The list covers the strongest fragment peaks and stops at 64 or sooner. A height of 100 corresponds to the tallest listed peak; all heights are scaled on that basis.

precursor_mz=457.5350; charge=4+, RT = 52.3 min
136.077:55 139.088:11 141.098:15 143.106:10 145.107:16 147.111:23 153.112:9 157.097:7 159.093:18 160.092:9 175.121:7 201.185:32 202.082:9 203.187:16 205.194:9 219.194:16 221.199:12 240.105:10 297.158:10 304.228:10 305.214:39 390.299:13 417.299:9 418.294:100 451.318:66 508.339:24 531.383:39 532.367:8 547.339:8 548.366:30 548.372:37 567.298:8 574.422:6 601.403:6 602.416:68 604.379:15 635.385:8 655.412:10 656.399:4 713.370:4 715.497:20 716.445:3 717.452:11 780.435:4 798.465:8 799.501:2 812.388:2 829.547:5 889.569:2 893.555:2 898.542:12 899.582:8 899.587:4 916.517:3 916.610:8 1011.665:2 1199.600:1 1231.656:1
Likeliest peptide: [iTRAQ8plex]-LLALNSLYSPK[iTRAQ8plex]
Certainty: secure, 99%
Modified residues: an iTRAQ 8-plex tag on the N-terminus and an iTRAQ 8-plex tag on K11
Molecular formula: C71[13C]14H143N19[15N]2O22
Calculated monoisotopic mass: 1826.1127 Da
Error: -1.0 ppm
Cleavages seen: 8 of 10
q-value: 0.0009
Protein match: DNA-dependent protein kinase catalytic subunit (PRKDC, P78527)
Protein positions: 2539-2549
Precursor neutral mass: 1826.111 Da
Stretches of unproven order: S6-L7, Y8-S9
Fragment annotation:
136.077 → imm. Y
202.082 → internal NS
305.214 → cleaved tag
390.299 → a1
418.294 → b1
451.318 → y1
531.383 → b2
548.372 → y2
574.422 → a3
602.416 → b3
715.497 → b4
798.465 → y4
829.547 → b5
893.555 → y5-H2O
1011.665 → b7-H2O

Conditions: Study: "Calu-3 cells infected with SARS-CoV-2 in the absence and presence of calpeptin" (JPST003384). Taxonomy: Homo sapiens. Conditions of this sample: strain: Calu-3; material: cells. Digest: trypsin. Instrument: TripleTOF 5600.